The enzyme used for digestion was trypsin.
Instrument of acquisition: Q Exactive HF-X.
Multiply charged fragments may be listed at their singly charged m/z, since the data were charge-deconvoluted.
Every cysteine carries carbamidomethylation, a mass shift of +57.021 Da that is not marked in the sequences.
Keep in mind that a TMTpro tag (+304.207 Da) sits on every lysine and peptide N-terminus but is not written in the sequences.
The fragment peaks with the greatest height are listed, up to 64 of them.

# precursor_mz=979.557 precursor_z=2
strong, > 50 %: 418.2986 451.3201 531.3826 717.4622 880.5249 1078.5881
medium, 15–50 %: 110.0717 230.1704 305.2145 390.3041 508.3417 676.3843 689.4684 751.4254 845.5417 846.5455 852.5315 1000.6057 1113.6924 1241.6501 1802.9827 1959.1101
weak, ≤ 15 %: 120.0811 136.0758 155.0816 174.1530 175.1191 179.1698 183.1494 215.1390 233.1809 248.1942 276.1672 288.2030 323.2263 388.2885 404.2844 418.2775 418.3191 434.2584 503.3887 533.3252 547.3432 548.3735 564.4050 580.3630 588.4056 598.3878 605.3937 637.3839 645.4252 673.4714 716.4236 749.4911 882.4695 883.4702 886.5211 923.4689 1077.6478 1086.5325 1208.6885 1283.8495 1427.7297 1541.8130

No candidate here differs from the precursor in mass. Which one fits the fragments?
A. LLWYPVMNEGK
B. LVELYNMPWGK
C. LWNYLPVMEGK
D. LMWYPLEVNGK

A, peptide LLWYPVMNEGK.

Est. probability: 99%
Peak annotations:
y1 +K 451.3201
y2 +G 508.3417
y3 +E 637.3839
y4 +N 751.4254
y5 +M 882.4695
y7 +PV 1078.5881
y8 +Y 1241.6501
y9 +W 1427.7297
b1 +L 418.2986
b2 +L 531.3826
b3 +W 717.4622
b4 +Y 880.5249
a1 390.3041
a2 503.3887
a3 689.4684
a4 852.5315
imm(Y) 136.0758
cleaved tag 305.2145
y5 isotope 883.4702